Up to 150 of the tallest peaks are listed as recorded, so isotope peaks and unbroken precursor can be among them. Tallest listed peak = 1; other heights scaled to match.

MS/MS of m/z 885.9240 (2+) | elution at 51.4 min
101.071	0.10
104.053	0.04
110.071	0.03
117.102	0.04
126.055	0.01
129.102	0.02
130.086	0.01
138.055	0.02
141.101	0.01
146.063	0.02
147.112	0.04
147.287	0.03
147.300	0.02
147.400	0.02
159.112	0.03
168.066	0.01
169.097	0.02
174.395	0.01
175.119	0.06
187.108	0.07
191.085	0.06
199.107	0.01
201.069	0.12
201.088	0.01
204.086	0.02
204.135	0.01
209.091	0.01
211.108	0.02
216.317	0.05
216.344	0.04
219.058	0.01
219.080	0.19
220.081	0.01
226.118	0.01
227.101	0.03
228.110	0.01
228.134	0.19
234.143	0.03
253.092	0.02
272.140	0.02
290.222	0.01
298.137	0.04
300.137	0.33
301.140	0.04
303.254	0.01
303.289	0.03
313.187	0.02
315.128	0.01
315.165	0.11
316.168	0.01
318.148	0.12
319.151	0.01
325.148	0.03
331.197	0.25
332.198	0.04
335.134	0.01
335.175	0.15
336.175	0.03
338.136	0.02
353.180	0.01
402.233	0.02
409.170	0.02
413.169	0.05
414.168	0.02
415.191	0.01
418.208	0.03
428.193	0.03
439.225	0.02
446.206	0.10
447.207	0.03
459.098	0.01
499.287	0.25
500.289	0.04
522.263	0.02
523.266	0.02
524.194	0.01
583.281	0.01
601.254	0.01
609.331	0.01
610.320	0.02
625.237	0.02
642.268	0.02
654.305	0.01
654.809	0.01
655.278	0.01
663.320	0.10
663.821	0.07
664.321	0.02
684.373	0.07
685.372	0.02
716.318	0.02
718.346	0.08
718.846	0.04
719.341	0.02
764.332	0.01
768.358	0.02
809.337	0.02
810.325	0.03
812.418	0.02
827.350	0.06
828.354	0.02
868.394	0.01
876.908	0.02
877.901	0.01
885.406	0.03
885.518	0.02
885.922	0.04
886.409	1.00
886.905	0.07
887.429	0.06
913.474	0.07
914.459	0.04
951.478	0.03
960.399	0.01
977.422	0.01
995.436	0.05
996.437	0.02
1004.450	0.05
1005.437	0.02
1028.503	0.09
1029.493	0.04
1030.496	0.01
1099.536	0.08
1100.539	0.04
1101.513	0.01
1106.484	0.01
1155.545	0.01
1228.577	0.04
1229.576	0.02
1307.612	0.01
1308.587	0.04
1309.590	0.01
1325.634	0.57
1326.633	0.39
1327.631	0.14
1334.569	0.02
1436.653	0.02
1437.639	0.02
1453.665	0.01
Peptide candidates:
1. MSVQPEADTQGQPAPSK (prob. 99%)
Elemental formula: C73H119N21O28S; Precursor error: +4.5 ppm; Protein: Protein bassoon (BSN, Q9UPA5); Protein positions: 365-381; Organism: Homo sapiens; Neutral mass: 1769.833 Da; Specificity: one end was not made by the enzyme; Order taken from the database: M1-S2, G11-Q12
Matched peaks: imm. Q = 101.071; imm. M = 104.053; y1-H2O = 129.102; y1-NH3 = 130.086; internal-PA-CO = 141.101; y1 = 147.112; internal-SV-CO = 159.112; internal-PA = 169.097; internal-SV = 187.108; a2 = 191.085; internal-PE-CO = 199.107; b2-H2O = 201.069; internal-EA = 201.088; internal-PE-H2O = 209.091; b2 = 219.080; b2 M+1 = 220.081; internal-QP = 226.118; internal-PE = 227.101; internal-VQ = 228.134; y2 = 234.143; internal-PEA = 298.137; b3-H2O = 300.137; b3-H2O M+1 = 301.140; y3-H2O = 313.187; internal-SVQ = 315.165; internal-SVQ M+1 = 316.168; b3 = 318.148; b3 M+1 = 319.151; y3 = 331.197; y3 M+1 = 332.198; internal-PAPS = 353.180; y4 = 402.233; internal-PEAD = 413.169; internal-PEAD M+1 = 414.168; internal-TQGQ = 415.191; a4 = 418.208; b4-H2O = 428.193; b4 = 446.206; b4 M+1 = 447.207; y5 = 499.287; y5 M+1 = 500.289; y6-H2O = 609.331; y6-NH3 = 610.320; internal-PEADTQ = 642.268; y13-NH3^2 = 654.809; b6-NH3 = 655.278; y13^2 = 663.320; y13^2 M+1 = 663.821; y13^2 M+2 = 664.321; y7 = 684.373; y7 M+1 = 685.372; y14-H2O^2 = 718.346; y14-H2O^2 M+1 = 718.846; y14-H2O^2 M+2 = 719.341; y8 = 812.418; precursor-H2O^2 = 876.908; precursor^2 = 885.922; y9 = 913.474; y10 = 1028.503; y11 = 1099.536; y11 M+1 = 1100.539; y12 = 1228.577; y12 M+1 = 1229.576; y13-H2O = 1307.612; y13 = 1325.634; y13 M+1 = 1326.633; y13 M+2 = 1327.631; y14-NH3 = 1436.653

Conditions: The sample is from Homo sapiens. The digestion used trypsin. The peptide ions were fragmented by HCD; the mass spectrometer was Q Exactive HF.